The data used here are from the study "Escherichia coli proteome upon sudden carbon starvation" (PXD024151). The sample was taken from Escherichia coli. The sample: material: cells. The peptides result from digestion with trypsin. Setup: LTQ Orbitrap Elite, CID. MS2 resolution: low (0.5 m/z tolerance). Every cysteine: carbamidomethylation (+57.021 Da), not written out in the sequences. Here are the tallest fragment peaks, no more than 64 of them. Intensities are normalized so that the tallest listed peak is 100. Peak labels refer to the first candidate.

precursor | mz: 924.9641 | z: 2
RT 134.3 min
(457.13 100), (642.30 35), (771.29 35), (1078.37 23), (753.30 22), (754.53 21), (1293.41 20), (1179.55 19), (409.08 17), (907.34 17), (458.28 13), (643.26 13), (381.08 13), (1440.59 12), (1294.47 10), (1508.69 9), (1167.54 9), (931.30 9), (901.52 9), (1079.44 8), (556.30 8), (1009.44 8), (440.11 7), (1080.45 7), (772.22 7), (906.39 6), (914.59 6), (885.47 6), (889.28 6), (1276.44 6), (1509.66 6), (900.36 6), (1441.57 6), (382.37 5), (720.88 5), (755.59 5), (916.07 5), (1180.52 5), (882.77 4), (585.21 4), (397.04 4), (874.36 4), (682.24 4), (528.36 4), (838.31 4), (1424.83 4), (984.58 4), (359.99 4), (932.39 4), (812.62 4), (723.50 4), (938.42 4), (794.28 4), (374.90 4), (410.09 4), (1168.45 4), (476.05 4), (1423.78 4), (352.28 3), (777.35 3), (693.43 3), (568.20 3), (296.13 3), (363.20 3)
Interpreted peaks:
- 457.13: y4
- 642.30: y6
- 771.29: y7 or b7
- 1078.37: y9 or b9
- 753.30: b7-H2O or y7-H2O
- 1293.41: y11
- 1179.55: y10
- 409.08: b4
- 458.28: y4 iso1
- 643.26: y6 iso1
- 381.08: a4
- 1440.59: y12
- 1294.47: y11 iso1
- 931.30: y8
- 556.30: b5
- 440.11: y4-NH3
- 1276.44: y11-NH3
- 900.36: b8-H2O
- 1441.57: y12 iso1
- 720.88: y12^2
- 1180.52: y10 iso1
- 585.21: y5
- 528.36: a5
- 359.99: y3
- 932.39: y8 iso1
- 410.09: b4 iso1
- 777.35: y13^2
- 568.20: y5-NH3
- 296.13: b3
Top hit: [-17.0265]-QLAIFNTFCEGKPGQR
Match probability: 99%
Mods: cyclisation to pyroglutamate on the N-terminus
Precursor mass error: +8.0 ppm
Matched intensity: 67%
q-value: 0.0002